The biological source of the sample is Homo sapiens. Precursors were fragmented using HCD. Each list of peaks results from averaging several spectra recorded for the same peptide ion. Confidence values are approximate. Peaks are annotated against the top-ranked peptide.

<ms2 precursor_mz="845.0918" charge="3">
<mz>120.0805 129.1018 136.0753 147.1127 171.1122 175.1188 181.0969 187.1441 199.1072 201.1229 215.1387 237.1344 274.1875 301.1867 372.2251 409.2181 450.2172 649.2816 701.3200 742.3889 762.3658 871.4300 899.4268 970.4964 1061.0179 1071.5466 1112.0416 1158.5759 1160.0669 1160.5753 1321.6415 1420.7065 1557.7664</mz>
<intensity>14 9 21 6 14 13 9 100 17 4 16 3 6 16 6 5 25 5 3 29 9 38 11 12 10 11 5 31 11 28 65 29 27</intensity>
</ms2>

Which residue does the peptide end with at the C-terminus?
Residue: arginine (R).

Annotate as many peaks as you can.
175.1188 -> y1 +R, 409.2181 -> y3 +AY, 742.3889 -> y6 +GYI, 871.4300 -> y7 +E, 970.4964 -> y8 +V, 1071.5466 -> y9 +T, 1158.5759 -> y10 +S, 1321.6415 -> y11 +Y, 1420.7065 -> y12 +V, 1557.7664 -> y13 +H, 1061.0179 -> y18^2, 1160.0669 -> y20^2 +PT, 215.1387 -> b2 +TI, 187.1441 -> a2, 171.1122 -> int(PT-CO), 181.0969 -> int(PT-H2O), 199.1072 -> int(PT), 201.1229 -> int(TV), 237.1344 -> int(HV), 649.2816 -> int(PTYTDA), 136.0753 -> Y immonium, 1160.5753 -> y20^2+i

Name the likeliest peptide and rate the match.
TIPTYTDALHVYSTVEGYIAYR (near certain)